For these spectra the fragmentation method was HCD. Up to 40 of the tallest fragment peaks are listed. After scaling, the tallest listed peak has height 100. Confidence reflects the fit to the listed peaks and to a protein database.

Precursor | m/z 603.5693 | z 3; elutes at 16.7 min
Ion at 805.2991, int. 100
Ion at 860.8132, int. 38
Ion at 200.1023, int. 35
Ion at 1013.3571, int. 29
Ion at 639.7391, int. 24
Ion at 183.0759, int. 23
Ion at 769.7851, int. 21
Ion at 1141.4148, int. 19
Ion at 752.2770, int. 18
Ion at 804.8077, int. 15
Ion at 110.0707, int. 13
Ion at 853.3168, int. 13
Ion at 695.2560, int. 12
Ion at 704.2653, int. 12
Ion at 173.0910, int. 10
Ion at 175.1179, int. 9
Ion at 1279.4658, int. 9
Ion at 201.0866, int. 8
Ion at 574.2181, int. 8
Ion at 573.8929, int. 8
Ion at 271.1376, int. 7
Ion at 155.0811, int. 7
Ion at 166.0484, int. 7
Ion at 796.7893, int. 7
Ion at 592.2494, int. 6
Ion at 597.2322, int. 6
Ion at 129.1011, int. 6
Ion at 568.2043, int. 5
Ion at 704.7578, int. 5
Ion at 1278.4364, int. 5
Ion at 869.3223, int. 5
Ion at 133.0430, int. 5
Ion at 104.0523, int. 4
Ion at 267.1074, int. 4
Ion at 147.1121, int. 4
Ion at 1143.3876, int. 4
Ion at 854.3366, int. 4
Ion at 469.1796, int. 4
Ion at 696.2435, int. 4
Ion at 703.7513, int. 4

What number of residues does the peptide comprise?
14 residues.

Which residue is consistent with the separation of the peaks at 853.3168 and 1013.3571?
That is a gap of 160.0403, so it matches cysteine (C) with carbamidomethylation (residue mass 160.0306).

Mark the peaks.
805.2991 y12^2 | 860.8132 y13-17^2 | 200.1023 b2 | 1013.3571 y7 | 639.7391 y9^2 | 183.0759 b2-17 | 769.7851 y11^2 | 1141.4148 y8 | 752.2770 y5 | 110.0707 imm H | 853.3168 y6 | 695.2560 y10-18^2 | 704.2653 y10^2 | 175.1179 y1 | 271.1376 b3 | 796.7893 y12-17^2 | 592.2494 y4 | 869.3223 y13^2 | 133.0430 imm C(cam) | 104.0523 imm M | 267.1074 internal Q(deam)H

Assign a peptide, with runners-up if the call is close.
AQAMQ(deam)HQC(cam)TC(cam)C(cam)QER, probability 0.99